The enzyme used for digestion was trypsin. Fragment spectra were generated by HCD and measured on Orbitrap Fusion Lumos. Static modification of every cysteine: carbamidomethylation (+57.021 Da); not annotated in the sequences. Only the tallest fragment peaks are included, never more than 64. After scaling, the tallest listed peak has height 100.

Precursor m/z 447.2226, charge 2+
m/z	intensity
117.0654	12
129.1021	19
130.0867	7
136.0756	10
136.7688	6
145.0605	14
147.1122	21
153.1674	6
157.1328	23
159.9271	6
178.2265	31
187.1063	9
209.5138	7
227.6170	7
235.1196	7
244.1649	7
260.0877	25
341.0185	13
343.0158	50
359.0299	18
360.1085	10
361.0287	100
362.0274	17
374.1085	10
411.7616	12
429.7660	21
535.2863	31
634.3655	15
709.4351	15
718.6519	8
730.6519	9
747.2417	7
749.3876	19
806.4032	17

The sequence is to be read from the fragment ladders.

Precursor m/z 447.2226, charge 2+, neutral mass 892.431 Da.

The y ladder begins at 19.018 (water plus a proton) and is read from the C-terminus:
y1 147.1122: +128.0944 = K
y? 535.2863: +388.1741 = unidentified residues
y? 749.3876: +214.1013 = a gap (could be D + V, in either order)
y? 806.4032: +57.0156 = G
Remaining mass between the last y ion and MH+: 87.03 = S

b series, N-terminal end first, starting from the mass of a proton (1.007):
b2 145.0605: +144.0532 = a gap (could be G + S, in either order)
b3 260.0877: +115.0272 = D

Across the two ladders, b 260.0877 to the complement of y 535.2863: 99.07 = V

Result: SGDV<388.1741>K, incomplete where a mass is shown.

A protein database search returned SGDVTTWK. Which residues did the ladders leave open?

388.1741: TTW, 388.175 by calculation
Whole peptide: calculated 892.429 Da, measured 892.431.

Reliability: 99%
Ions assigned: 117.0654 a2, 129.1021 y1-H2O, 130.0867 y1-NH3, 145.0605 b2, 147.1122 y1, 260.0877 b3, 535.2863 y4, 749.3876 y6, 806.4032 y7